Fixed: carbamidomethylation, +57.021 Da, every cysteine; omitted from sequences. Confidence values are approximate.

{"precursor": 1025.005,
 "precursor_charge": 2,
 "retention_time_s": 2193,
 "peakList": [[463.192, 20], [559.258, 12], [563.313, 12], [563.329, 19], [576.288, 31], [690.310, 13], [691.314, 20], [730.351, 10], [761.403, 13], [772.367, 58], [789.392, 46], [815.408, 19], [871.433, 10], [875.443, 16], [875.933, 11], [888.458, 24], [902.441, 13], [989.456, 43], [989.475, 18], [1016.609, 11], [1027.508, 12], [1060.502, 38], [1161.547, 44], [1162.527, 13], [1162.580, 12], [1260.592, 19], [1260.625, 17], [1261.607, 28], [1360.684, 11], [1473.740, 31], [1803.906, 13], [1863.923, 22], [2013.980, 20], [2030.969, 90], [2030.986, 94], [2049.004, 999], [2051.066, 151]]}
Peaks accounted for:
- 563.313: y5
- 815.408: y7 +HD
- 902.441: y8 +S
- 989.456: y9 +S
- 1060.502: y10 +A
- 1161.547: y11 +T
- 1260.625: y12 +V
- 1473.740: y14 +NV
- 875.443: y16^2 +YL
- 1863.923: y17 +N
- 463.192: b4
- 576.288: b5 +L
- 690.310: b6 +N
- 789.392: b7 +V
- 888.458: b8 +V
- 559.258: b5-NH3
- 772.367: b7-NH3
- 871.433: b8-NH3
- 2049.004: p
Possible sequences:
- NANYLNVVTASSHDSSTLR (99%)
Molecular formula: C85H137N27O32
Calculated mass: 2047.9923 Da
Matched intensity: 72%
Bonds covered: 12 of 18
Source protein: 4-alpha-glucanotransferase (D1632_04330, A0A3M7LED3)
Protein's organism: Chryseobacterium nematophagum
Observed mass: 2047.995 Da
Stretches of unproven order: N1-A2, H13-D14, S15-R19

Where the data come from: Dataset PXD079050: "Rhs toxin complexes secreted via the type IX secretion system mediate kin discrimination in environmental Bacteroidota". This one is from Chryseobacterium nematophagum. Experimental condition: material: culture supernatant (secreted proteins); time: overnight culture; extract: TCA precipitation. Digest: trypsin. Tandem mass spectra were obtained on timsTOF HT.